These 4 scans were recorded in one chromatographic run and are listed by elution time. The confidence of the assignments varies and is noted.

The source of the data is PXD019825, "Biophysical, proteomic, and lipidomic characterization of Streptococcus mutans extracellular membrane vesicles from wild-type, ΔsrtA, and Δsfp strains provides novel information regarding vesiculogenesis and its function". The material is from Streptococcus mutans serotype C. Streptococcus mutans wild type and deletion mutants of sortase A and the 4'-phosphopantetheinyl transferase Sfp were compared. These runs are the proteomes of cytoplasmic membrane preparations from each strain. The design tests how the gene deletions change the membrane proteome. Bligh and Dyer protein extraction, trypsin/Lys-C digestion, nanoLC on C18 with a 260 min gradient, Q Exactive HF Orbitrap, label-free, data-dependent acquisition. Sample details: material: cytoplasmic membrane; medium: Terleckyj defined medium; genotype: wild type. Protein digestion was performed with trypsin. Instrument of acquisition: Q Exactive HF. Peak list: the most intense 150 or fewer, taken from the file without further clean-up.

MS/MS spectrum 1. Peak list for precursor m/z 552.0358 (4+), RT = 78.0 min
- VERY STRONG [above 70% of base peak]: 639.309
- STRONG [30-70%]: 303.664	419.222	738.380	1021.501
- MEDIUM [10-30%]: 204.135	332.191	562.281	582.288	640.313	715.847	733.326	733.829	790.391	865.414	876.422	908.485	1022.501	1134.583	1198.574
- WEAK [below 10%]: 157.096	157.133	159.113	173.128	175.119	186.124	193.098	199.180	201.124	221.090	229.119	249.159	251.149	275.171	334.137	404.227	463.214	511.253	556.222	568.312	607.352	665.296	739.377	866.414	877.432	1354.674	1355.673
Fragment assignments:
639.309 y(7)
738.380 y(8)
1021.501 b(10)
419.222 y(5)
640.313 y(7) isotope
204.135 y(2)
332.191 y(4)
582.288 y(6)
908.485 y(10)
1022.501 b(10) isotope
1134.583 b(11)
1354.674 b(13)
1355.673 b(13) isotope
201.124 VT internal
739.377 y(8) isotope
229.119 DI internal
275.171 y(3)
607.352 b(6)
173.128 VT-CO internal
157.096 b(2)
251.149 HI internal
511.253 b(10)++
221.090 YG internal
186.124 y(2)-H2O
193.098 YG-CO internal
Assignment: GVTVHINQGDIYGIVGYSGAGK
Match confidence: near certain, 99%
Precursor mass error: -3.8 ppm
Bonds covered: 13 of 21
Taxon: Streptococcus mutans
Stretches of unproven order: G1-V2, T3-I6, N7-D10, G21-K22

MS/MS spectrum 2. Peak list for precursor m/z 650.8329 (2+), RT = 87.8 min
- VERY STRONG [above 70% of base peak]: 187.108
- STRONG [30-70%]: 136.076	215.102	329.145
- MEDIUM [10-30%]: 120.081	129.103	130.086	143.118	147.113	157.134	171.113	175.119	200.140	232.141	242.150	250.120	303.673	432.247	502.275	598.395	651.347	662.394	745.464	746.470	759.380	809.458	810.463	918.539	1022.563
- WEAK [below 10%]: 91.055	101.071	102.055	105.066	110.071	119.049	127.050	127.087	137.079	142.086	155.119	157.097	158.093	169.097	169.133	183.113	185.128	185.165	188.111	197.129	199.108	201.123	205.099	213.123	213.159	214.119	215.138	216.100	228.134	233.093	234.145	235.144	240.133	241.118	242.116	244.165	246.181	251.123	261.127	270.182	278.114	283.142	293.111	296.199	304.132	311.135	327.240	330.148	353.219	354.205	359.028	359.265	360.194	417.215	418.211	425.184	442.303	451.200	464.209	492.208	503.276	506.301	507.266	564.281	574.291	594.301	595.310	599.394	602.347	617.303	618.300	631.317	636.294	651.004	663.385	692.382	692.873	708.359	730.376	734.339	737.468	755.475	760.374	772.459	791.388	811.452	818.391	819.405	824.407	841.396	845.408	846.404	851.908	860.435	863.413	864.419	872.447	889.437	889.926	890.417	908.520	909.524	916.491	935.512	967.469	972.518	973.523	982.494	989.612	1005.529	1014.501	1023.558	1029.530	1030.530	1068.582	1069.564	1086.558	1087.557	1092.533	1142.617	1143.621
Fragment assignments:
187.108 a(2)
136.076 imm. Y
215.102 b(2)
329.145 b(3)
662.394 y(6)
120.081 imm. F
809.458 y(7)
745.464 y(7)-CH4SO
129.103 y(1)-H2O
147.113 y(1)
598.395 y(6)-CH4SO
130.086 y(1)-NH3
746.470 y(7)-CH4SO isotope
810.463 y(7) isotope
1022.563 y(9)-CH4SO
304.132 GVM(+15.99) internal
908.520 y(8)-CH4SO
506.301 y(4)
188.111 a(2) isotope
442.303 y(4)-CH4SO
972.518 y(8)
909.524 y(8)-CH4SO isotope
359.265 y(3)
417.215 GVM(+15.99)L internal
1023.558 y(9)-CH4SO isotope
360.194 VM(+15.99)L internal
246.181 y(2)
451.200 FGVM(+15.99) internal
492.208 b(4)
1086.558 y(9)
973.523 y(8) isotope
330.148 b(3) isotope
137.079 imm. Y isotope
1087.557 y(9) isotope
311.135 b(3)-H2O
425.184 NYF internal
599.394 y(6)-CH4SO isotope
Assignment: DVNYFGVM(+15.99)LVK
Match confidence: near certain, 99%
Precursor mass error: -1.6 ppm
Bonds covered: 8 of 10
Taxon: Streptococcus mutans
Stretches of unproven order: D1-V2, G6-V7
Probably co-isolated: RVVVSLTYVYGIGLPTSK, charge 3, m/z 651.38; its peaks: y(2) 234.145, y(4) 432.247, y(6) 602.347, b(7) 755.475, y(8) 772.459, b(8) 918.539

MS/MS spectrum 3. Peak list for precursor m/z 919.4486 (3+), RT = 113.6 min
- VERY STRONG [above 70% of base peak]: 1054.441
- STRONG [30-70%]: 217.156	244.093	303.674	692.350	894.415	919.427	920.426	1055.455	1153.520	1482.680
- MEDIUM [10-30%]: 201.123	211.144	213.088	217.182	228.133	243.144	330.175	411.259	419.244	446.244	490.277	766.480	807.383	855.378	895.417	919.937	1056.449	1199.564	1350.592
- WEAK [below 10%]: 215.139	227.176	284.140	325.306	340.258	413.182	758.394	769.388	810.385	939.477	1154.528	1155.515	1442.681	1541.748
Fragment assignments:
1054.441 y(9)
894.415 y(8)
244.093 GEG internal
1153.520 y(10)
692.350 y(6)
211.144 PL internal
895.417 y(8) isotope
490.277 y(4)
419.244 y(3)
807.383 y(7)
243.144 b(2)
766.480 b(7)
411.259 SPLL internal
1350.592 y(12)-CH4SO
330.175 b(3)
228.133 GLG internal
227.176 LL internal
1154.528 y(10) isotope
340.258 LLI internal
Assignment: NKSPLLIGLGEGYNM(+15.99)VC(+57.02)SDAMAMIR
Match confidence: very likely, 90%
Precursor mass error: +2.7 ppm
Bonds covered: 10 of 24
Taxon: Streptococcus mutans
Stretches of unproven order: N1-K2, P4-I7, G8-M15, A20-M21, M23-R25

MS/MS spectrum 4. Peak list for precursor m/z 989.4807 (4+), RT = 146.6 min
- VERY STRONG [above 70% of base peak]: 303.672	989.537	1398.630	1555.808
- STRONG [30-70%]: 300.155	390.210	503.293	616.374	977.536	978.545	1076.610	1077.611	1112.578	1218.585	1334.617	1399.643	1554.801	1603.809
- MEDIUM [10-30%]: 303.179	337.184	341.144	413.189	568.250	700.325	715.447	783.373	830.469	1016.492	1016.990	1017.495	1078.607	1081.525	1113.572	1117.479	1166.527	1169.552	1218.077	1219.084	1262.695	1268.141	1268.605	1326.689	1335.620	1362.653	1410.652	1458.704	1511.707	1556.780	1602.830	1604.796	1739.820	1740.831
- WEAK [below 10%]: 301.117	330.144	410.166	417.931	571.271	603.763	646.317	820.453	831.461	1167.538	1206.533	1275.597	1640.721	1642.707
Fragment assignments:
1398.630 y(11)
1399.643 y(11) isotope
1511.707 y(12)
1117.479 b(11)-H2O
1740.831 y(14) isotope
1739.820 y(14)
783.373 y(6)
303.179 y(2)
1206.533 b(12)
646.317 y(5)
Assignment: ETAYNDAVEAAAIDLAVANAEIVELPEEM(+15.99)IHDEVQR
Match confidence: toss-up, 60%
Not ruled out: another sequence or form [toss-up, 40%]
Probably co-isolated: LFDQTGKEAGEVTLNDAIFGIEPNESVVFDVIISQR, charge 4, m/z 988.51; its peaks: y(3) 390.210, y(4) 503.293, y(5) 616.374, y(6) 715.447, y(7) 830.469, y(8) 977.536, y(9) 1076.610